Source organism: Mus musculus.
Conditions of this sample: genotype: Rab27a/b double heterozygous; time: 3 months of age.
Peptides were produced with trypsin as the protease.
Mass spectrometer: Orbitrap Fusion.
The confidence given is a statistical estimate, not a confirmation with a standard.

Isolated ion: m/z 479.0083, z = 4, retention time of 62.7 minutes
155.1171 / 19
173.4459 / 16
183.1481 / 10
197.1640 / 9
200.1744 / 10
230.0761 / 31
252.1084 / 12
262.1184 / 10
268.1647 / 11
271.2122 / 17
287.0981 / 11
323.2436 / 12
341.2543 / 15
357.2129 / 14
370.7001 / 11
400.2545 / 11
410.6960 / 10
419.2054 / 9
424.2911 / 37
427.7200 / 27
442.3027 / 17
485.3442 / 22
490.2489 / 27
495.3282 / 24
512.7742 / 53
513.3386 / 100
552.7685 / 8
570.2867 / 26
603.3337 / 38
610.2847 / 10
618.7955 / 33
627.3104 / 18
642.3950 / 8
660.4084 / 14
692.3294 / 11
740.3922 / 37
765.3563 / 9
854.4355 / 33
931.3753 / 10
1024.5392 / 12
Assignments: 490.2489 -> y4, 603.3337 -> y5 +L, 740.3922 -> y6 +H, 370.7001 -> y6^2+, 854.4355 -> y7 +N, 427.7200 -> y7^2+, 1024.5392 -> y9 +GL, 512.7742 -> y9^2+, 570.2867 -> y10^2+ +D, 627.3104 -> y11^2+ +N, 341.2543 -> b3 +KVI, 442.3027 -> b4 +T, 513.3386 -> b5 +A, 660.4084 -> b6 +F, 357.2129 -> y3-H2O, 419.2054 -> y7-NH3^2+, 618.7955 -> y11-NH3^2+, 692.3294 -> y12-NH3^2+, 323.2436 -> b3-H2O, 424.2911 -> b4-H2O, 495.3282 -> b5-H2O, 642.3950 -> b6-H2O, 200.1744 -> a2, 485.3442 -> a5, 230.0761 -> int(ND), 252.1084 -> int(NH), 262.1184 -> int(FN), 287.0981 -> int(NDG)
Putative peptide: KVITAFNDGLNHLDS[Formyl]LK (confidence 85%)
Modified residues: formylation on S15
Monoisotopic mass: 1912.0054 Da
Order not fixed by the main ion series: K1-I3, G9-L10, D14-K17